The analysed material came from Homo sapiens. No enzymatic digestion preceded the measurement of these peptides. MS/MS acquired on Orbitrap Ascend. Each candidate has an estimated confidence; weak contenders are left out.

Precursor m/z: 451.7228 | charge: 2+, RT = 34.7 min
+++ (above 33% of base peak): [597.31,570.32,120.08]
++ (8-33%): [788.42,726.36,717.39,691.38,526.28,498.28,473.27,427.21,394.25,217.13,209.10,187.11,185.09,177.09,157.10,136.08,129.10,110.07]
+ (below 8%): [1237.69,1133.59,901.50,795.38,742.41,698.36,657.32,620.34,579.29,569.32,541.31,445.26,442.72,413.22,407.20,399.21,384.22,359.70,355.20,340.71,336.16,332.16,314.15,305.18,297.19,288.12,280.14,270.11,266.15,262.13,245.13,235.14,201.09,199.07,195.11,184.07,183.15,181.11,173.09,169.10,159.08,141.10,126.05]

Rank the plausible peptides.
HAAFVAESA
ID confidence: 0.99
Other contenders: none close

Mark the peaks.
immonium H at 110.07, immonium F at 120.08, y2-18 at 159.08, y2 at 177.09, a2 at 181.11, b2 at 209.10, b3-18 at 262.13, b3 at 280.14, y3-18 at 288.12, a4 at 399.21, b8(2+) at 407.20, b4 at 427.21, precursor-18(2+) at 442.72, a5 at 498.28, b5 at 526.28, a6 at 569.32, b6 at 597.31, a7 at 698.36, b7 at 726.36, b8-18 at 795.38

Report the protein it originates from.
Cytochrome b-c1 complex subunit 2, mitochondrial (UQCRC2, P22695), residues 268 to 276.

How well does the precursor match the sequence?
m/z calculated: 451.7220. Resulting error: +1.8 ppm.

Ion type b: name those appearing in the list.
b2, b3, b4, b5, b6, b7 and b8.

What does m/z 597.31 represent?
Peak at m/z 597.31, assigned b6: the first 6 residues (HAAFVA), charge 1+.